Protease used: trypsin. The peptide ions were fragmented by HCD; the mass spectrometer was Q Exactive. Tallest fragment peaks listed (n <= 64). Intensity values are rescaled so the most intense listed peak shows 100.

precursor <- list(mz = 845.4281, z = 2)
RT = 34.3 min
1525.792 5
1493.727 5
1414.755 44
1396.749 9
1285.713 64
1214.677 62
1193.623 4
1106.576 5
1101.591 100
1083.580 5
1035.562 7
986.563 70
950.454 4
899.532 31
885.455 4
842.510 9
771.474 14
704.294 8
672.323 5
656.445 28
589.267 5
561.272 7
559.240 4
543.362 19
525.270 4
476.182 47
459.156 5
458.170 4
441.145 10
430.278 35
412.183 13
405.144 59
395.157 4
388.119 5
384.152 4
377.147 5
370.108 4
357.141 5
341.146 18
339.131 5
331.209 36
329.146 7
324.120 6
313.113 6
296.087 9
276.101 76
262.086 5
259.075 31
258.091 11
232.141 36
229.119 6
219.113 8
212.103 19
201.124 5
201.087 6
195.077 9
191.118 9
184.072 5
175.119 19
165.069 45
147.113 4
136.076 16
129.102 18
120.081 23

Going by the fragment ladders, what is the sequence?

The precursor at m/z 845.4281 with charge 2+ has a neutral mass of 1688.842 Da.

y ions in order from the C-terminus, measured from water plus a proton (19.018):
y1 175.119: +156.101 = R
y2 232.141: +57.022 = G
y3 331.209: +99.068 = V
y4 430.278: +99.069 = V
y5 543.362: +113.084 = L/I
y6 656.445: +113.083 = L/I
y7 771.474: +115.029 = D
y8 842.510: +71.036 = A
y9 899.532: +57.022 = G
y10 986.563: +87.031 = S
y11 1101.591: +115.028 = D
y12 1214.677: +113.086 = L/I
y13 1285.713: +71.036 = A
y14 1414.755: +129.042 = E
From the last y ion to the intact peptide (MH+): 275.09 = maybe M(+15.99) + Q; order not shown

From the N-terminus, the b series, with one proton (1.007) as its origin:
b2 276.101: +275.094 = maybe M(+15.99) + Q; order not shown
b3 405.144: +129.043 = E
b4 476.182: +71.038 = A
b5 589.267: +113.085 = L/I
b6 704.294: +115.027 = D

Reading, N- to C-terminus: <gap 275.094>EALDSGADLLVVGR (unresolved stretches are given as masses). Any L could be I.

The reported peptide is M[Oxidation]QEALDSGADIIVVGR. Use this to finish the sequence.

275.094 = M[Oxidation]Q (calculated 275.094)
Total: 1688.840 Da calculated, 1688.842 Da from the precursor.

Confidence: 0.99
Annotated peaks: 175.12 y_1, 201.09 int(EA), 201.12 int(LD-CO), 212.10 b_2-CH4SO, 229.12 int(LD), 232.14 y_2, 258.09 b_2-H2O, 259.08 b_2-NH3, 276.10 b_2, 329.15 int(QEA), 331.21 y_3, 341.15 b_3-CH4SO, 377.15 a_3, 388.12 b_3-NH3, 405.14 b_3, 412.18 b_4-CH4SO, 430.28 y_4, 458.17 b_4-H2O, 459.16 b_4-NH3, 476.18 b_4, 525.27 b_5-CH4SO, 543.36 y_5, 561.27 a_5, 589.27 b_5, 656.45 y_6, 704.29 b_6, 771.47 y_7, 842.51 y_8, 899.53 y_9, 986.56 y_10, 1083.58 y_11-H2O, 1101.59 y_11, 1214.68 y_12, 1285.71 y_13, 1396.75 y_14-H2O, 1414.76 y_14, 1525.79 y_15-NH3